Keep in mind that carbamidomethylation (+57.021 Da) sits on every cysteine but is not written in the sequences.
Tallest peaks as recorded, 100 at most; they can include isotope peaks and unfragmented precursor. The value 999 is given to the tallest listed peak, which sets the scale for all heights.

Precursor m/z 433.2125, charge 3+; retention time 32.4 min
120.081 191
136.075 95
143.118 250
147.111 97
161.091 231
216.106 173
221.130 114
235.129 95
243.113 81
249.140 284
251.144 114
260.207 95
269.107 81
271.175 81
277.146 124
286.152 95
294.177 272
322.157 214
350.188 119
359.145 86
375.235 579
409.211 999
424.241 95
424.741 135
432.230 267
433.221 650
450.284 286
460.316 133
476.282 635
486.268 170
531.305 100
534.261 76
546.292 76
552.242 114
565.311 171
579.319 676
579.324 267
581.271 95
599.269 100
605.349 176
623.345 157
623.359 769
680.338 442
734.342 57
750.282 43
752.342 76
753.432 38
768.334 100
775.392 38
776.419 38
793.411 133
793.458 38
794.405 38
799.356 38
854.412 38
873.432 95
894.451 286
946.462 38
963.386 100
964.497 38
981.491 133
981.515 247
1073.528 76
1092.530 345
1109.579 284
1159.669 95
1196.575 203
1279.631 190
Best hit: TSQSTIDDFRK
Confidence: 90%
PTMs: none
Chemical formula: C54H88N16O21
Monoisotopic mass: 1296.6310 Da
Precursor error: -11.8 ppm
Matched intensity: 22%
Cleavages seen: 9 of 10
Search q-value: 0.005
Order not shown by the fragments: F9-R10
Peaks accounted for: {"120.08": "immonium F", "147.11": "y1", "161.09": "a2", "450.28": "y3", "565.31": "y4", "680.34": "y5", "775.39": "y6-H2O", "793.41": "y6", "894.45": "y7", "981.49": "y8", "1092.53": "y9-NH3", "1109.58": "y9", "1196.58": "y10"}

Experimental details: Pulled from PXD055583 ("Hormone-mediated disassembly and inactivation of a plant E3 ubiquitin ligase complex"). Sample from Arabidopsis thaliana. Protease used: trypsin. The peptides were measured on TripleTOF 5600.